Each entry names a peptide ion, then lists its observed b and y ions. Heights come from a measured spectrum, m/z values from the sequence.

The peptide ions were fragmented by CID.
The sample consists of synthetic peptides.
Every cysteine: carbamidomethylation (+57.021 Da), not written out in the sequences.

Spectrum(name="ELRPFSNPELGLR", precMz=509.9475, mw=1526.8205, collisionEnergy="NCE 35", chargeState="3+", msms=[(175.119, 1, "y(1)"), (288.203, 4, "y(2)"), (342.706, 100, "y(6)^2"), (345.224, 40, "y(3)"), (399.727, 8, "y(7)^2"), (422.719, 10, "b(7)^2"), (443.243, 3, "y(8)^2"), (458.309, 29, "y(4)"), (471.246, 4, "b(8)^2"), (535.767, 10, "b(9)^2"), (587.351, 8, "y(5)"), (592.309, 16, "b(10)^2"), (620.820, 3, "b(11)^2"), (643.356, 4, "b(5)"), (684.404, 32, "y(6)"), (730.388, 3, "b(6)"), (844.431, 14, "b(7)")])

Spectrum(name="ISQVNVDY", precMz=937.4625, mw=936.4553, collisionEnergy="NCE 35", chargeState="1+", msms=[(297.108, 2, "y(2)"), (329.182, 5, "b(3)"), (396.177, 6, "y(3)"), (428.250, 14, "b(4)"), (510.219, 26, "y(4)"), (542.293, 17, "b(5)"), (609.288, 8, "y(5)"), (641.362, 100, "b(6)"), (737.346, 8, "y(6)"), (756.389, 68, "b(7)"), (824.378, 2, "y(7)")])

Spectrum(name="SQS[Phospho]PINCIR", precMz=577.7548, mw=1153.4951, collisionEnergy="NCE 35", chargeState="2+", msms=[(175.119, 6, "y(1)"), (216.098, 35, "b(2)"), (281.642, 1, "y(4)^2"), (288.203, 8, "y(2)"), (383.096, 25, "b(3)"), (386.710, 11, "y(6)^2"), (448.234, 28, "y(3)"), (470.210, 5, "y(7)^2"), (480.149, 3, "b(4)"), (534.239, 6, "y(8)^2"), (562.277, 47, "y(4)"), (593.233, 8, "b(5)"), (675.361, 5, "y(5)"), (707.276, 7, "b(6)"), (772.413, 100, "y(6)"), (867.307, 1, "b(7)"), (939.412, 50, "y(7)"), (980.391, 3, "b(8)")])

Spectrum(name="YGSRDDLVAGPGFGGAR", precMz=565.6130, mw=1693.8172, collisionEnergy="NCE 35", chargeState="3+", msms=[(175.119, 1, "y(1)"), (246.156, 1, "y(2)"), (303.178, 7, "y(3)"), (331.174, 94, "y(7)^2"), (360.199, 100, "y(4)"), (395.204, 49, "y(9)^2"), (404.185, 3, "b(7)^2"), (444.738, 25, "y(10)^2"), (453.719, 30, "b(8)^2"), (464.225, 2, "b(4)"), (489.238, 51, "b(9)^2"), (501.280, 7, "y(11)^2"), (507.267, 23, "y(5)"), (517.749, 82, "b(10)^2"), (558.793, 1, "y(12)^2"), (579.252, 2, "b(5)"), (594.786, 16, "b(12)^2"), (616.307, 2, "y(13)^2"), (661.342, 81, "y(7)"), (668.320, 35, "b(13)^2"), (694.279, 11, "b(6)"), (696.831, 6, "b(14)^2"), (718.363, 61, "y(8)"), (725.341, 8, "b(15)^2"), (737.873, 2, "y(15)^2"), (760.860, 4, "b(16)^2"), (766.384, 2, "y(16)^2"), (789.400, 46, "y(9)"), (807.363, 12, "b(7)"), (888.469, 7, "y(10)"), (906.432, 31, "b(8)"), (977.469, 28, "b(9)"), (1034.490, 36, "b(10)")])

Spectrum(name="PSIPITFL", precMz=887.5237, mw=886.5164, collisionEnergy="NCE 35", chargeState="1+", msms=[(380.218, 5, "y(3)"), (395.229, 2, "b(4)"), (508.313, 8, "b(5)"), (590.355, 100, "y(5)"), (609.361, 9, "b(6)"), (703.439, 10, "y(6)"), (756.429, 21, "b(7)")])

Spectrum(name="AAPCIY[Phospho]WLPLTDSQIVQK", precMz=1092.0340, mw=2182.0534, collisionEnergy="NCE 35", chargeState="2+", msms=[(374.240, 3, "y(3)"), (487.324, 2, "y(4)"), (513.249, 2, "b(5)"), (615.382, 5, "y(5)"), (702.414, 6, "y(6)"), (756.279, 6, "b(6)"), (817.441, 7, "y(7)"), (892.455, 1, "y(14)^2"), (918.489, 10, "y(8)"), (942.358, 12, "b(7)"), (1031.573, 4, "y(9)"), (1055.442, 66, "b(8)"), (1056.515, 85, "y(17)^2"), (1128.626, 100, "y(10)"), (1152.495, 2, "b(9)"), (1241.710, 14, "y(11)"), (1265.579, 4, "b(10)"), (1366.626, 1, "b(11)"), (1427.789, 7, "y(12)"), (1481.653, 1, "b(12)"), (1670.819, 3, "y(13)"), (1809.828, 1, "b(15)")])

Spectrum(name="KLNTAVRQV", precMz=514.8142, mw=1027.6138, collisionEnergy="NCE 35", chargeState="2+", msms=[(229.142, 4, "b(4)^2"), (242.186, 10, "b(2)"), (246.145, 3, "y(2)"), (286.679, 2, "y(5)^2"), (356.229, 5, "b(3)"), (392.245, 7, "b(7)^2"), (394.225, 1, "y(7)^2"), (402.246, 23, "y(3)"), (450.767, 4, "y(8)^2"), (456.275, 36, "b(8)^2"), (457.277, 7, "b(4)"), (501.314, 29, "y(4)"), (528.314, 5, "b(5)"), (572.352, 32, "y(5)"), (627.382, 8, "b(6)"), (673.399, 33, "y(6)"), (783.484, 10, "b(7)"), (787.442, 100, "y(7)"), (900.526, 69, "y(8)"), (911.542, 4, "b(8)")])

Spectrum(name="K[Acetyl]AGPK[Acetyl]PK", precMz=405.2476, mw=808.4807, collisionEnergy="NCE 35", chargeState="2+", msms=[(147.113, 5, "y(1)"), (242.150, 29, "b(2)"), (244.166, 25, "y(2)"), (283.668, 1, "b(5)^2"), (284.676, 11, "y(5)^2"), (299.171, 13, "b(3)"), (320.195, 5, "y(6)^2"), (396.224, 23, "b(4)"), (414.271, 4, "y(3)"), (511.324, 14, "y(4)"), (566.330, 26, "b(5)"), (568.345, 100, "y(5)"), (639.382, 15, "y(6)"), (663.382, 4, "b(6)")])

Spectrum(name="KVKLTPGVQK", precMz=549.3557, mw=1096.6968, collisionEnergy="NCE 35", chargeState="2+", msms=[(228.171, 14, "b(2)"), (275.171, 10, "y(2)"), (356.266, 14, "b(3)"), (371.727, 5, "y(7)^2"), (412.274, 10, "b(8)^2"), (435.774, 38, "y(8)^2"), (469.350, 52, "b(4)"), (476.303, 33, "b(9)^2"), (485.308, 100, "y(9)^2"), (528.314, 67, "y(5)"), (570.397, 14, "b(5)"), (629.362, 29, "y(6)"), (724.472, 14, "b(7)"), (742.446, 48, "y(7)"), (823.540, 14, "b(8)"), (870.541, 33, "y(8)"), (951.599, 29, "b(9)"), (969.609, 29, "y(9)")])

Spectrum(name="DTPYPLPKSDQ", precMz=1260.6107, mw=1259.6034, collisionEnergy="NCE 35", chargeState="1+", msms=[(477.230, 3, "y(4)"), (574.283, 100, "y(5)"), (687.367, 6, "y(6)"), (784.420, 75, "y(7)"), (912.483, 2, "b(8)"), (947.483, 10, "y(8)"), (999.515, 16, "b(9)"), (1044.536, 68, "y(9)"), (1114.542, 59, "b(10)"), (1145.584, 97, "y(10)")])

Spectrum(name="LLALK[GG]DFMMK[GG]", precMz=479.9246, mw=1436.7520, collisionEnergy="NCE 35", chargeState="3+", msms=[(227.175, 14, "b(2)"), (261.156, 9, "y(1)"), (262.122, 2, "y(3)^2"), (298.213, 5, "b(3)"), (384.734, 1, "b(6)^2"), (392.196, 15, "y(2)"), (393.170, 3, "y(5)^2"), (411.297, 3, "b(4)"), (458.269, 2, "b(7)^2"), (514.239, 7, "y(6)^2"), (523.237, 8, "y(3)"), (570.781, 7, "y(7)^2"), (589.309, 3, "b(9)^2"), (606.299, 100, "y(8)^2"), (653.434, 2, "b(5)"), (662.841, 12, "y(9)^2"), (670.305, 1, "y(4)"), (768.461, 1, "b(6)"), (785.332, 2, "y(5)"), (915.530, 1, "b(7)")])

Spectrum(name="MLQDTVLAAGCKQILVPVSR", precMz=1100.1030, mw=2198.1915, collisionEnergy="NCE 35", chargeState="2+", msms=[(361.219, 1, "y(3)"), (373.190, 2, "b(3)"), (458.272, 100, "y(4)"), (488.217, 5, "b(4)"), (557.341, 27, "y(5)"), (589.265, 3, "b(5)"), (600.350, 1, "y(10)^2"), (628.861, 2, "y(11)^2"), (670.425, 34, "y(6)"), (688.333, 4, "b(6)"), (699.898, 2, "y(13)^2"), (708.852, 3, "b(13)^2"), (756.440, 8, "y(14)^2"), (765.394, 6, "b(14)^2"), (783.509, 25, "y(7)"), (801.417, 6, "b(7)"), (805.974, 3, "y(15)^2"), (856.498, 31, "y(16)^2"), (871.471, 7, "b(16)^2"), (872.455, 9, "b(8)"), (911.567, 25, "y(8)"), (914.011, 9, "y(17)^2"), (919.997, 1, "b(17)^2"), (943.492, 12, "b(9)"), (969.531, 5, "b(18)^2"), (978.041, 6, "y(18)^2"), (1000.513, 3, "b(10)"), (1034.583, 2, "y(19)^2"), (1039.662, 17, "y(9)"), (1160.544, 2, "b(11)"), (1199.693, 13, "y(10)"), (1256.714, 74, "y(11)"), (1327.751, 65, "y(12)"), (1398.789, 66, "y(13)"), (1416.697, 11, "b(13)"), (1511.873, 34, "y(14)"), (1529.781, 12, "b(14)"), (1610.941, 5, "y(15)"), (1642.865, 7, "b(15)"), (1711.989, 2, "y(16)"), (1741.934, 39, "b(16)"), (1827.016, 2, "y(17)"), (1938.055, 2, "b(18)")])